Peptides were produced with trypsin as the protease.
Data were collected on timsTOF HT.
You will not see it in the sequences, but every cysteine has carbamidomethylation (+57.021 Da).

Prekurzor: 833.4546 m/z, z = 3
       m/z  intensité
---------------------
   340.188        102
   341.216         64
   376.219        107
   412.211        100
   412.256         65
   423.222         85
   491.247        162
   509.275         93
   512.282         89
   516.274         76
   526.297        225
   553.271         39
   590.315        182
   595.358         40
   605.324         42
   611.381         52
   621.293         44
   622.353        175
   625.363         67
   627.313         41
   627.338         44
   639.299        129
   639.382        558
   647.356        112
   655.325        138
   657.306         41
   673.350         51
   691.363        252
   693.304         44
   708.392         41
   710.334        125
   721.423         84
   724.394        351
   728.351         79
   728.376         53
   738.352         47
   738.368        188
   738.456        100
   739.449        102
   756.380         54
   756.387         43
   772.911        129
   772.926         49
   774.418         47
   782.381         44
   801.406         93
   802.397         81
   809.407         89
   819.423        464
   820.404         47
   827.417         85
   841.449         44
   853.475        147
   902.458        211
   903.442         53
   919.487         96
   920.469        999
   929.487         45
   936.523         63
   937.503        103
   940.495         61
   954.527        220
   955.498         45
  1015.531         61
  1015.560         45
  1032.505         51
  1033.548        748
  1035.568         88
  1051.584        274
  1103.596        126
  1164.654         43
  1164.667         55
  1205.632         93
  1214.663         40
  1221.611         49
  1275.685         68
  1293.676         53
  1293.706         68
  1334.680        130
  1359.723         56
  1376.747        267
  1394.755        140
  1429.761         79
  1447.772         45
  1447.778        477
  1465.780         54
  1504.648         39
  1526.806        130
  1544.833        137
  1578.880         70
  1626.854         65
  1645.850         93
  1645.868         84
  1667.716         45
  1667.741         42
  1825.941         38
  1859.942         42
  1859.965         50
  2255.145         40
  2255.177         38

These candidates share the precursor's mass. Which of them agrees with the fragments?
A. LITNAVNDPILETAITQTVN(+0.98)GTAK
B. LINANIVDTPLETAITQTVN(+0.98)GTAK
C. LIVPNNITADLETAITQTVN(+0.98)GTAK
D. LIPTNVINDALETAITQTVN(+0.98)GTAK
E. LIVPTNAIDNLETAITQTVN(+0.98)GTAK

LINANIVDTPLETAITQTVN(+0.98)GTAK, option B. Matching b and y ions: 18 for A, 28 for B, 17 for C, 17 for D and 17 for E.

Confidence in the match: 99%
Matched peaks:
m/z 340.188: internal PLE
m/z 341.216: b3
m/z 376.219: y4
m/z 412.256: b4
m/z 491.247: y5
m/z 509.275: b5-NH3
m/z 526.297: b5
m/z 590.315: y6
m/z 622.353: b6-NH3
m/z 639.382: b6
m/z 673.350: y7-H2O
m/z 691.363: y7
m/z 721.423: b7-NH3
m/z 724.394: y14²⁺
m/z 738.456: b7
m/z 772.911: y15²⁺
m/z 801.406: y8-H2O
m/z 802.397: y8-NH3
m/z 819.423: y8
m/z 853.475: b8
m/z 902.458: y9-H2O
m/z 903.442: y9-NH3
m/z 920.469: y9
m/z 936.523: b9-H2O
m/z 937.503: b9-NH3
m/z 954.527: b9
m/z 1015.531: y10-H2O
m/z 1033.548: y10
m/z 1051.584: b10
m/z 1164.667: b11
m/z 1205.632: y12
m/z 1275.685: b12-H2O
m/z 1293.706: b12
m/z 1334.680: y13
m/z 1376.747: b13-H2O
m/z 1394.755: b13
m/z 1429.761: y14-H2O
m/z 1447.772: y14
m/z 1447.778: b14-H2O
m/z 1465.780: b14
m/z 1526.806: y15-H2O
m/z 1544.833: y15
m/z 1578.880: b15
m/z 1645.868: y16
m/z 1859.965: y18
m/z 2255.145: y22-NH3